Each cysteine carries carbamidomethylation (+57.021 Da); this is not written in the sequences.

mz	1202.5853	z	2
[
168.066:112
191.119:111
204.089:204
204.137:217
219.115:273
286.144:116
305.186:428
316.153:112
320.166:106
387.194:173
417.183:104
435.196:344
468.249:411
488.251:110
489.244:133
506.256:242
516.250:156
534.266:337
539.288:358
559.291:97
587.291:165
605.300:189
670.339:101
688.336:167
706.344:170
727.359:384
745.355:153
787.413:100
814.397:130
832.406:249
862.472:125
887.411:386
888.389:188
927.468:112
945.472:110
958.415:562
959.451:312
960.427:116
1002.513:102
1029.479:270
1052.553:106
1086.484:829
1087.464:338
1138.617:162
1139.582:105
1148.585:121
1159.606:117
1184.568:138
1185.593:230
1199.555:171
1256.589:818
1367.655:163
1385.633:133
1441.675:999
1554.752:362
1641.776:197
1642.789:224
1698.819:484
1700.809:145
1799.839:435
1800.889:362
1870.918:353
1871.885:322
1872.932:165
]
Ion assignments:
y15	1441.675
y11	1086.484
y13	1256.589
y9	958.415
y18	1698.819
y19	1799.839
y3	305.186
y4	468.249
y7	727.359
y16	1554.752
y5	539.288
y20	1870.918
b4	435.196
b5	534.266
b2	219.115
y10	1029.479
b9-H2O	832.406
y17 iso1	1642.789
y2	204.137
y17	1641.776
b6	605.300
int(TDVA)	387.194
y12	1199.555
b7	706.344
b7-H2O	688.336
b6-H2O	587.291
b5-H2O	516.250
b8-H2O	745.355
b12	1148.585
int(DVA)	286.144
int(TDV)	316.153
a2	191.119
b10-H2O	945.472
b3	320.166
b4-H2O	417.183
b11-H2O	1002.513
y6	670.339
ID: AFTDVATGSLGQGLGAACGMAYTGK
Match confidence: confident
Modified residues: only the fixed ones; Formula: C102H162N28O35S2; Monoisotopic mass: 2403.1199 Da; Precursor mass error: +15.0 ppm; Bonds covered: 20 of 24; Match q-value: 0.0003; Protein match: Transketolase (TKT, P29401); Species: Homo sapiens; Specificity: one end was not made by the enzyme

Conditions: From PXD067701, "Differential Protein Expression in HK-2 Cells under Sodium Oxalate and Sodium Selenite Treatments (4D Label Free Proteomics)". Sample species: Homo sapiens. The enzyme used for digestion was trypsin. Fragmentation: HCD; instrument: Q Exactive.